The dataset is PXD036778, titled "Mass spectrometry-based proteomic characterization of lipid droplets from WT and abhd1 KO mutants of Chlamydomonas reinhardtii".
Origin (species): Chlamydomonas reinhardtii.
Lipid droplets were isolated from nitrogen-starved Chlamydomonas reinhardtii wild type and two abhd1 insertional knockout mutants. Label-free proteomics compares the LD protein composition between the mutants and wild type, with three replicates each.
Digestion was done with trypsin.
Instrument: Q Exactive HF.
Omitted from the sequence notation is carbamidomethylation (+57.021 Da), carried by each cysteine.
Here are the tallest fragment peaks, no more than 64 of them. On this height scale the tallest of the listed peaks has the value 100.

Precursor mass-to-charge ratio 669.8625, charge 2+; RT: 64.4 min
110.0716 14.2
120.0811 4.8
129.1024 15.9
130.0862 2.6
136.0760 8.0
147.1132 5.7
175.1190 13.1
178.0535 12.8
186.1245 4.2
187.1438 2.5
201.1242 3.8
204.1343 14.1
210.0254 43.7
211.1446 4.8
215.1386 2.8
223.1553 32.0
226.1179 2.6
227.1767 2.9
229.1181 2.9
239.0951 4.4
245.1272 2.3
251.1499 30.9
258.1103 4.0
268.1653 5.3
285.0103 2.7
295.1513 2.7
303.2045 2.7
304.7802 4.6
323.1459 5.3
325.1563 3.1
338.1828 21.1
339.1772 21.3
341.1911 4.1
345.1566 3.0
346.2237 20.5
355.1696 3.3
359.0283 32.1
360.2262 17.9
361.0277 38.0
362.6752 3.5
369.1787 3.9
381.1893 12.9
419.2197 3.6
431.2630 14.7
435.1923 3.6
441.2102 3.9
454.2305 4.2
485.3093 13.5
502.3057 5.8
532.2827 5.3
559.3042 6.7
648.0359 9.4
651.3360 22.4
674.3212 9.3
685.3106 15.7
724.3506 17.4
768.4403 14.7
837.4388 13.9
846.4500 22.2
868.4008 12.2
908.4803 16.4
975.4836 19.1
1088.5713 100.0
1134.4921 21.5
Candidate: HLLEACLAAGVGK
Match confidence: 99%
Theoretical neutral mass: 1337.7126 Da
Matched intensity: 48%
Bonds covered: 10 of 12
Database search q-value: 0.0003
Measured neutral mass: 1337.710 Da
Order taken from the database: H1-L2, A5-C6
Explained peaks:
imm H	110.0716
y1-18	129.1024
y1-17	130.0862
y1	147.1132
y2-18	186.1245
y2	204.1343
a2	223.1553
int. LL	227.1767
b2	251.1499
y3	303.2045
b3-18	346.2237
y4	360.2262
b6^2+	362.6752
b7^2+	419.2197
y5	431.2630
y6	502.3057
b11-18^2+	559.3042
b6	724.3506
b7	837.4388
y9	846.4500
b8	908.4803
y10	975.4836
y11	1088.5713